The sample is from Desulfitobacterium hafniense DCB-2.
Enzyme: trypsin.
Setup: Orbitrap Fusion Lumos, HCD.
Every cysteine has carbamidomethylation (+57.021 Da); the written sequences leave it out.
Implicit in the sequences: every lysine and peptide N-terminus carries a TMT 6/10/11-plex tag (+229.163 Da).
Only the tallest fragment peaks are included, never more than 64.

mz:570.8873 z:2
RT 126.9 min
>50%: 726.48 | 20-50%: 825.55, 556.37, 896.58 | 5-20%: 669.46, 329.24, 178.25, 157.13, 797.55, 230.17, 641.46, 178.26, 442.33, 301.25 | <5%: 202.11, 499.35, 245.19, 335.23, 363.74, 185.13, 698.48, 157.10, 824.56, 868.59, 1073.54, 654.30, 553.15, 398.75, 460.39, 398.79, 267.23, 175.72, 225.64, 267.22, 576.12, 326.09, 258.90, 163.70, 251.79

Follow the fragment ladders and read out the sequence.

For the precursor at m/z 570.8873 in charge state 2+, the neutral mass is 1139.760 Da.

Reading the b ions from the N-terminus, with a proton (1.007) as the start:
b1 329.24: +328.23 = V with the terminal +229.16
b2 442.33: +113.09 = L/I
b3 499.35: +57.02 = G
b4 556.37: +57.02 = G
b5 669.46: +113.09 = L/I
b6 726.48: +57.02 = G
b7 825.55: +99.07 = V
b8 896.58: +71.03 = A
Whole peptide (MH+, less water) minus the last b ion: 226.18 = a gap consistent with L/I + L/I

Together the steps give VLGGLGVA(226.18 Da), with each open stretch written as its mass. L stands for leucine or isoleucine, which have the same mass.

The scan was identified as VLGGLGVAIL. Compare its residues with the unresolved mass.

The gap of 226.18 is IL, calculated 226.168.
Its calculated mass is 1139.748 Da, and the precursor gives 1139.760.

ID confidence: 99%
Marked peaks: 245.19 y2 | 329.24 b1 | 442.33 b2 | 499.35 b3 | 556.37 b4 | 669.46 b5 | 726.48 b6 | 825.55 b7 | 896.58 b8 | 301.25 a1 | 641.46 a5 | 698.48 a6 | 797.55 a7 | 868.59 a8 | 157.10 int GV | 157.13 int AI-28 | 185.13 int AI | 230.17 intact tag